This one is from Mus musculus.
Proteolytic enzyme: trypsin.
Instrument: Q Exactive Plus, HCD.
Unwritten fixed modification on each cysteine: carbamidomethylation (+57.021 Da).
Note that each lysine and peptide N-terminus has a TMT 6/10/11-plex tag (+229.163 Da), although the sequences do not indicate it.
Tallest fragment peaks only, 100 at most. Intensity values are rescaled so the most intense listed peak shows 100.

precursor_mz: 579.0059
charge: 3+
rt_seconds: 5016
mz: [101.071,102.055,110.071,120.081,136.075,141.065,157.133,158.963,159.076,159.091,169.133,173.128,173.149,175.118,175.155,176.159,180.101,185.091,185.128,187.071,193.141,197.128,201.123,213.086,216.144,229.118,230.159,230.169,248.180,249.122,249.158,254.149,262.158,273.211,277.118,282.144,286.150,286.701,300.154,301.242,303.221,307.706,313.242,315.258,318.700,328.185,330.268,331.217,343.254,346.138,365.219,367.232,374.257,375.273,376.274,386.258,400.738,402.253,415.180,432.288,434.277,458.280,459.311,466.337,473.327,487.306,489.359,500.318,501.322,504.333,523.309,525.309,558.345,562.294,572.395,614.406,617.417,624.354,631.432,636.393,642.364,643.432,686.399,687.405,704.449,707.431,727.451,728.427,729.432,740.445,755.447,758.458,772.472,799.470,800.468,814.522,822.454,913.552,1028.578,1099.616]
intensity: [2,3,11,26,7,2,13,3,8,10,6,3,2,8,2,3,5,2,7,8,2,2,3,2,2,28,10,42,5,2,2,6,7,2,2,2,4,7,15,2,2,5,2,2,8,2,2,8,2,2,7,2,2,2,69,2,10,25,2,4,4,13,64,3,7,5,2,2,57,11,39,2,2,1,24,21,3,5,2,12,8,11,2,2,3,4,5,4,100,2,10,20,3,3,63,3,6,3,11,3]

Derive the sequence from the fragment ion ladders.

In neutral form, the 3+ precursor at m/z 579.0059 has a mass of 1733.996 Da.

We read the y series from the C-terminus, starting from water plus a proton (19.018):
y1 376.274: +357.256 = K(+229.16)
y2 523.309: +147.035 = M(+15.99)
y3 636.393: +113.084 = L/I
y4 707.431: +71.038 = A
y5 822.454: +115.023 = D
The whole peptide (MH+) lies 912.55 above the last y ion, matching residues left unassigned

Here is the b series, read from the N-terminus and starting from a proton (1.007):
b1 331.217: +330.210 = T with the terminal +229.16
b2 402.253: +71.036 = A
b3 501.322: +99.069 = V
b4 614.406: +113.084 = L/I
b5 729.432: +115.026 = D
b6 800.468: +71.036 = A
b7 913.552: +113.084 = L/I
b8 1028.578: +115.026 = D
b9 1099.616: +71.038 = A
From the last b ion to the whole peptide (MH+ - H2O): 617.38 = residues left unassigned

The spectrum is assigned to TAVLDAIDALM(ox)K, calculated mass 1734.000 Da. These steps cannot tell L from I.

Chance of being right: 99%
Annotated peaks: [(376.274, "y1+"), (523.309, "y2+"), (262.158, "y2++"), (636.393, "y3+"), (318.700, "y3++"), (707.431, "y4+"), (822.454, "y5+"), (331.217, "b1+"), (402.253, "b2+"), (501.322, "b3+"), (614.406, "b4+"), (729.432, "b5+"), (800.468, "b6+"), (913.552, "b7+"), (1028.578, "b8+"), (1099.616, "b9+"), (459.311, "y2-CH4SO+"), (230.159, "y2-CH4SO++"), (572.395, "y3-CH4SO+"), (286.701, "y3-CH4SO++"), (643.432, "y4-CH4SO+"), (758.458, "y5-CH4SO+"), (303.221, "a1+"), (374.257, "a2+"), (473.327, "a3+"), (772.472, "a6+"), (157.133, "internal AI-CO"), (159.076, "internal DA-CO"), (185.128, "internal AI"), (187.071, "internal DA"), (201.123, "internal LD-CO"), (229.118, "internal LD"), (300.154, "internal LDA"), (328.185, "internal VLD"), (415.180, "internal DAID"), (230.169, "whole tag")]